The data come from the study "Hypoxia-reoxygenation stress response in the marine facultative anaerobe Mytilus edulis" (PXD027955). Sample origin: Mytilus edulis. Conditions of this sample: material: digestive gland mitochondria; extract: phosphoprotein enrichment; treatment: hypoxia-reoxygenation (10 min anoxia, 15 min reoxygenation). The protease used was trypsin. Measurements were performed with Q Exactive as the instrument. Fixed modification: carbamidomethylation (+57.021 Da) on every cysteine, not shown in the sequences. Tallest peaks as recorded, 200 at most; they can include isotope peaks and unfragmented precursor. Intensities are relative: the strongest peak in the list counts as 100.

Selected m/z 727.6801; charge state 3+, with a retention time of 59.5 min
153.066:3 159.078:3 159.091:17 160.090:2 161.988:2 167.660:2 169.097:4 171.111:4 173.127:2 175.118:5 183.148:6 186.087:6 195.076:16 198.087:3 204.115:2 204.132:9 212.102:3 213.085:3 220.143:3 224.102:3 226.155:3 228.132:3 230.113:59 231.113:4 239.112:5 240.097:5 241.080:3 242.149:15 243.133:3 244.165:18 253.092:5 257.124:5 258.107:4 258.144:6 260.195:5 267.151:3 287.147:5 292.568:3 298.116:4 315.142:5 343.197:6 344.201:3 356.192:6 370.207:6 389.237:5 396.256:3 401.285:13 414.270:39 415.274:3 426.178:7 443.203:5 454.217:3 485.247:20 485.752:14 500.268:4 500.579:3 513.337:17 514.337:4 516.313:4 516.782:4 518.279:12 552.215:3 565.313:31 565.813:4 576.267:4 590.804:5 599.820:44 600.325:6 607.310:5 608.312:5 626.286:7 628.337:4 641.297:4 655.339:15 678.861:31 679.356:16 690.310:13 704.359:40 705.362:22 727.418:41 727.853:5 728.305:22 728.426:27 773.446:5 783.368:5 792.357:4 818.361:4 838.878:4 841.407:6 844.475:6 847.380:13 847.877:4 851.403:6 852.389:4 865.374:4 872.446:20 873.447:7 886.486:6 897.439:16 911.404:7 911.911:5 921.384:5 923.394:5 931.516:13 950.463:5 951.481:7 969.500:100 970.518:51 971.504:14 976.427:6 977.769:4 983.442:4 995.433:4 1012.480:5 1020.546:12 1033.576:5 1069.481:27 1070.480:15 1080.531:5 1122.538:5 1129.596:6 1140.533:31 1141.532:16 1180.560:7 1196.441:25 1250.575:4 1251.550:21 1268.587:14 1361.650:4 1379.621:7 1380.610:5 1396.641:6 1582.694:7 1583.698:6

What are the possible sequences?
TQIQQWQQAGDNQHELEK
Match probability: 99%

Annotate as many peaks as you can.
159.09 = imm W, 212.10 = b2-H2O, 213.09 = b2-NH3, 230.11 = b2, 231.11 = b2+i, 257.12 = QAG internal, 258.14 = y2-H2O, 343.20 = b3, 344.20 = b3+i, 370.21 = QIQ internal, 389.24 = y3, 443.20 = QQW internal, 500.27 = y4-H2O, 518.28 = y4, 626.29 = y11-NH3(2+), 655.34 = y5, 690.31 = y12-NH3(2+), 847.38 = y14-NH3(2+), 847.88 = y14-NH3(2+)+i, 897.44 = y7, 911.40 = y15-NH3(2+), 911.91 = y15-NH3(2+)+i, 995.43 = y8-NH3, 1012.48 = y8, 1069.48 = y9, 1070.48 = y9+i, 1140.53 = y10, 1141.53 = y10+i, 1250.58 = y11-H2O, 1251.55 = y11-NH3, 1268.59 = y11, 1379.62 = y12-NH3, 1396.64 = y12, 1582.69 = y13, 1583.70 = y13+i